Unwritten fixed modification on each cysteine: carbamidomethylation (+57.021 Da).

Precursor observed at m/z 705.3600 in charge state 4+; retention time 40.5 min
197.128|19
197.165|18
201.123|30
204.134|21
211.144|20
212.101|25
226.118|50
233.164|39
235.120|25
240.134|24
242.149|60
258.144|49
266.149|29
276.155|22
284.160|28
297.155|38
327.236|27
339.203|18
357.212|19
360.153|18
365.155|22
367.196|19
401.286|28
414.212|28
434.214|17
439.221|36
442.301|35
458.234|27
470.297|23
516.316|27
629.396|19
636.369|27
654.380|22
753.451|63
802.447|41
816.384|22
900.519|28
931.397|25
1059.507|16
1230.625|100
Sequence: KIDIPSVFIGESSANSLKDEFTYEK as its M+1 isotope - 0.90
Elemental formula: C127H197N29O43 | Calculated monoisotopic mass: 2816.4120 Da | Bonds covered: 10 of 24 | Source protein: E3 ubiquitin-protein ligase RNF13 (RNF13, O43567) | Protein's organism: Homo sapiens | Stretches of unproven order: K1-D3, P5-S6, I9-L17, E20-T22, E24-K25
What each peak is:
m/z 258.144: y_2-H2O+
m/z 266.149: int. PSV-H2O
m/z 276.155: y_2+
m/z 284.160: int. PSV
m/z 339.203: b_3-H2O+
m/z 357.212: b_3+
m/z 360.153: int. SSAN
m/z 439.221: y_3+
m/z 442.301: a_4+
m/z 470.297: b_4+
m/z 636.369: b_6-H2O+
m/z 654.380: b_6+
m/z 753.451: b_7+
m/z 816.384: y_6+
m/z 900.519: b_8+
m/z 931.397: y_7+
m/z 1059.507: y_8+

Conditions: Derived from Homo sapiens. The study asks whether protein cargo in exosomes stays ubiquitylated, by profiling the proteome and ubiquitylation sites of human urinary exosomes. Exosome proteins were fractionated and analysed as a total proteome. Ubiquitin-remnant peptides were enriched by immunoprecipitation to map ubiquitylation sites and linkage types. Conditions of this sample: material: urinary exosomes. Digestion of the proteins employed trypsin. Fragmentation | HCD.